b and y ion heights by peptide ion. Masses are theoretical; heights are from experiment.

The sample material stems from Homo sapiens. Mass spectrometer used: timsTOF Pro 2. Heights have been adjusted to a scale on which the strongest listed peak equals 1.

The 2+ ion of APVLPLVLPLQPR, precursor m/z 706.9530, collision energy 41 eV
(268.1656,1.00) "b3"
(381.2496,0.96) "b4"
(478.3024,0.44) "b5"
(513.3143,0.73) "y4"
(591.3865,0.56) "b6"
(610.3671,0.33) "y5"
(723.4512,0.69) "y6"
(822.5196,0.58) "y7"
(935.6036,0.99) "y8"
(1032.6564,0.91) "y9"
(1145.7405,0.18) "y10"
(1244.8090,0.20) "y11"

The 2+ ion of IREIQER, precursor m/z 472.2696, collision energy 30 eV
(512.3191,1.00) "b4"
(545.3042,0.63) "y4"
(640.3777,0.24) "b5"
(674.3468,0.61) "y5"
(769.4203,0.20) "b6"

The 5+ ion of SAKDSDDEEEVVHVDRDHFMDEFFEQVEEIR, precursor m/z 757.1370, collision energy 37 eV
(288.2030,0.45) "y2"
(402.1983,0.24) "b4"
(417.2456,0.27) "y3"
(451.7325,0.62) "y7++"
(525.2667,0.60) "y8++"
(546.2882,1.00) "y4"
(604.2573,0.42) "b6"
(645.3566,0.98) "y5"
(719.2842,0.18) "b7"
(721.3075,0.65) "b13++"
(773.4152,0.58) "y6"
(848.3268,0.46) "b8"
(902.4578,0.60) "y7"
(977.3694,0.48) "b9"
(1049.5262,0.36) "y8"
(1106.4120,0.30) "b10"
(1171.5032,0.42) "b20++"
(1205.4805,0.09) "b11"
(1229.0166,0.36) "b21++"
(1293.5378,0.33) "b22++"
(1304.5488,0.15) "b12"
(1367.0721,0.44) "b23++"
(1440.6063,0.57) "b24++"
(1505.1276,0.35) "b25++"

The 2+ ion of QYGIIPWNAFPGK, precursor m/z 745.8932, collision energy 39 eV
(292.1292,0.83) "b2"
(301.1870,0.56) "y3"
(349.1506,0.80) "b3"
(448.2554,0.47) "y4"
(462.2347,0.86) "b4"
(519.2925,0.64) "y5"
(575.3188,0.35) "b5"
(633.3355,0.19) "y6"
(672.3715,0.61) "b6"
(819.4148,0.45) "y7"
(916.4676,1.00) "y8"
(1029.5516,0.49) "y9"
(1043.5309,0.18) "b9"
(1190.5994,0.56) "b10"
(1199.6571,0.60) "y11"
(1362.7205,0.36) "y12"